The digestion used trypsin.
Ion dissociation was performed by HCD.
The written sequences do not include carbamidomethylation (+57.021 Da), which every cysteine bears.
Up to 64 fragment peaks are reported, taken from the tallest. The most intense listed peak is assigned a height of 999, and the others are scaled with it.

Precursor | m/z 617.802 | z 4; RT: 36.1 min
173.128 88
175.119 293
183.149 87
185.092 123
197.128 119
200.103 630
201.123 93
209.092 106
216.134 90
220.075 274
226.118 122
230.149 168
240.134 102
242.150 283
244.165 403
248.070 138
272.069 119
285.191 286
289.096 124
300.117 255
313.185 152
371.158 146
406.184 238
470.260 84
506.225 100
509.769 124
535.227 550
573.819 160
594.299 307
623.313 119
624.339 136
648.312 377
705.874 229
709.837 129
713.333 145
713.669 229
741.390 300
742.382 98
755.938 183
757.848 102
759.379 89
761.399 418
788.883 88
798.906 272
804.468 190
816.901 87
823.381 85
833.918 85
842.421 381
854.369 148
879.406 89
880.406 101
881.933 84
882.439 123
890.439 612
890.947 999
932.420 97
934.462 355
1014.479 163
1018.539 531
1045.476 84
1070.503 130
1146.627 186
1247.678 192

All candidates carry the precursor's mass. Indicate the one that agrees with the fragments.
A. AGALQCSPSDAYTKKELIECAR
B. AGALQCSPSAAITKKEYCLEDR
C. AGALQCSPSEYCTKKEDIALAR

A, which is AGALQCSPSDAYTKKELIECAR.

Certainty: 99%
Assigned peaks:
m/z 175.12: y(1)
m/z 185.09: int SP
m/z 200.10: b(3)
m/z 220.08: int CS-CO
m/z 230.15: int TK
m/z 242.15: int LQ
m/z 248.07: int CS
m/z 285.19: a(4)
m/z 289.10: int QC
m/z 300.12: int PSD
m/z 313.19: b(4)
m/z 371.16: int PSDA
m/z 406.18: y(3)
m/z 509.77: y(8)++
m/z 535.23: y(4)
m/z 573.82: y(9)++
m/z 594.30: y(15)+++
m/z 623.31: y(16)+++
m/z 624.34: y(10)++
m/z 648.31: y(5)
m/z 705.87: y(11)++
m/z 741.39: y(12)++
m/z 761.40: y(6)
m/z 798.91: y(13)++
m/z 833.92: y(14)-NH3++
m/z 842.42: y(14)++
m/z 881.93: y(15)-H2O++
m/z 882.44: y(15)-NH3++
m/z 890.44: y(7)
m/z 890.95: y(15)++
m/z 934.46: y(16)++
m/z 1014.48: y(17)++
m/z 1018.54: y(8)
m/z 1146.63: y(9)
m/z 1247.68: y(10)